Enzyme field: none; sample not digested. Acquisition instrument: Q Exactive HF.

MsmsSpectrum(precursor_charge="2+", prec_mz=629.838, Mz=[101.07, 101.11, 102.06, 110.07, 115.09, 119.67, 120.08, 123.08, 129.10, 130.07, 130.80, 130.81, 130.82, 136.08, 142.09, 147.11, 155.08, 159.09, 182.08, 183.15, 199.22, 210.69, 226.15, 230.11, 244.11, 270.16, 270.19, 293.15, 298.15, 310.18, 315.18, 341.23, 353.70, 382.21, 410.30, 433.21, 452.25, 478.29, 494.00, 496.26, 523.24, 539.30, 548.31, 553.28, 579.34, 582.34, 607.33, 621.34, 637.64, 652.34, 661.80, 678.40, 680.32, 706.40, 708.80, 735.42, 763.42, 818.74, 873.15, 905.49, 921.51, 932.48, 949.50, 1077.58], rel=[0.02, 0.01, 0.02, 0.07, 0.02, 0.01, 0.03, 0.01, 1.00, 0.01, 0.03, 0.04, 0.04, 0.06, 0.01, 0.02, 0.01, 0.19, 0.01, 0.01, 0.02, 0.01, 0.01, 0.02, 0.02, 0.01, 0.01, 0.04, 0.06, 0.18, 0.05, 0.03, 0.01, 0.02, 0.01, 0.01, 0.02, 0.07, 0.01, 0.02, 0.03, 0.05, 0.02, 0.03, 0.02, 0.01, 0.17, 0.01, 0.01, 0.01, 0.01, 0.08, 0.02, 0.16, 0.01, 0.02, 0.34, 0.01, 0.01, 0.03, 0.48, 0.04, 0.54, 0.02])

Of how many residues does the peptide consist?
It has 10 residues.

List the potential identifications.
{"RLAHEVGWKY": "almost certain"}

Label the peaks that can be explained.
949.50: b8 | 921.51: a8 | 763.42: b7 | 159.09: Imm-W | 310.18: y2 | 607.33: b5 | 706.40: b6 | 678.40: a6 | 478.29: b4 | 110.07: Imm-H | 136.08: Imm-Y | 315.18: internal-WK | 539.30: b9++ | 932.48: b8-NH3 | 293.15: y2-NH3 | 341.23: b3 | 553.28: y4 | 244.11: internal-GW | 579.34: a5 | 735.42: a7 | 102.06: Imm-E | 382.21: b7++ | 496.26: y3 | 652.34: y5 | 182.08: y1 | 101.11: Imm-K | 353.70: b6++ | 270.19: b2

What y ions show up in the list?
y1, y2, y3, y4 and y5.